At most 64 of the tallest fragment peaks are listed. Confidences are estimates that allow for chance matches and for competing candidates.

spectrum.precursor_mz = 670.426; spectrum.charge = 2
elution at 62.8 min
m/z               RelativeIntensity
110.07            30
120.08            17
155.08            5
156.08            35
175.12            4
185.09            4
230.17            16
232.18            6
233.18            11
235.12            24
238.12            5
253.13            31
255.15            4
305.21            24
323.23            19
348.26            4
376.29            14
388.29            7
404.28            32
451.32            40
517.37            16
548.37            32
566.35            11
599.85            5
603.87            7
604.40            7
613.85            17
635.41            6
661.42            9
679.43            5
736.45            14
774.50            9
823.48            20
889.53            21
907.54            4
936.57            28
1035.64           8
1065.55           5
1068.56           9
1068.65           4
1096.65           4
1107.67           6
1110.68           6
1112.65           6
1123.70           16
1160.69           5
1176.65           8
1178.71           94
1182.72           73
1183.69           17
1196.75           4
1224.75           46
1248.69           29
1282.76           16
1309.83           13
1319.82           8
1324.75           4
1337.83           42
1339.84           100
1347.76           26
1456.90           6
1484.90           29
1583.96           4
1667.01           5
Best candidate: [TMTpro]-VLSGLDK[TMTpro]
Est. probability: 99%
Monoisotopic mass: 1338.8368 Da; Matched intensity: 31%; Bond coverage: 6 of 6; Protein match: Elongation factor-like GTPase 1 (Efl1, A6JCK4); Residues: 2-8; Order not shown by the fragments: none
Fragment assignments: {"451.32": "y1+", "566.35": "y2+", "679.43": "y3+", "736.45": "y4+", "823.48": "y5+", "936.57": "y6+", "404.28": "b1+", "517.37": "b2+", "604.40": "b3+", "661.42": "b4+", "774.50": "b5+", "889.53": "b6+", "376.29": "a1+", "1339.84": "prec+", "305.21": "cleaved tag"}

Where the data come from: Sample source (organism): Rattus norvegicus. Experimental condition: material: hippocampus; time: aged (70 weeks old at start); tmt mix: ethanol gavage and water gavage rats; fraction: 12. The proteins had been digested by trypsin. The mass spectrometer used for acquisition was Q Exactive HF.